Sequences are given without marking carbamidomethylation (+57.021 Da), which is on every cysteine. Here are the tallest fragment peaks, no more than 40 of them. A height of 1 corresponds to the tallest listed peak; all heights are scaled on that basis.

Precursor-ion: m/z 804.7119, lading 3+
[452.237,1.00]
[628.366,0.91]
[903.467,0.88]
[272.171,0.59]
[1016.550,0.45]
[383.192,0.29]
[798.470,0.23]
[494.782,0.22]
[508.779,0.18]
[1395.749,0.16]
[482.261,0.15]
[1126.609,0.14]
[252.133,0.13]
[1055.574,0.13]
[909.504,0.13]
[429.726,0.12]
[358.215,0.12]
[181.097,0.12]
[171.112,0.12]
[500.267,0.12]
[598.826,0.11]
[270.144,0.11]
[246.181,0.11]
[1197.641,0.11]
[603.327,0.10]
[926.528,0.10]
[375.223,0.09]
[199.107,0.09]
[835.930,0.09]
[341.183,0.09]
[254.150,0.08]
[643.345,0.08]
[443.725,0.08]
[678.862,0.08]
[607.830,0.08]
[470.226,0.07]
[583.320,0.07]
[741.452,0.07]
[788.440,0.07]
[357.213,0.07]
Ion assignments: 272.171: y2, 583.320: y5
Call: STTPHFPIYM[Oxidation]DYSATTPVDPR 0.60

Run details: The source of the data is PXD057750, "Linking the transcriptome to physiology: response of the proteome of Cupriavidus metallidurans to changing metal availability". The sample is from Cupriavidus metallidurans CH34. Sample details: medium: Tris-buffered mineral salt medium with sodium gluconate. Digestion: trypsin. Instrument used: Orbitrap Exploris 480. Fragmentation used: HCD.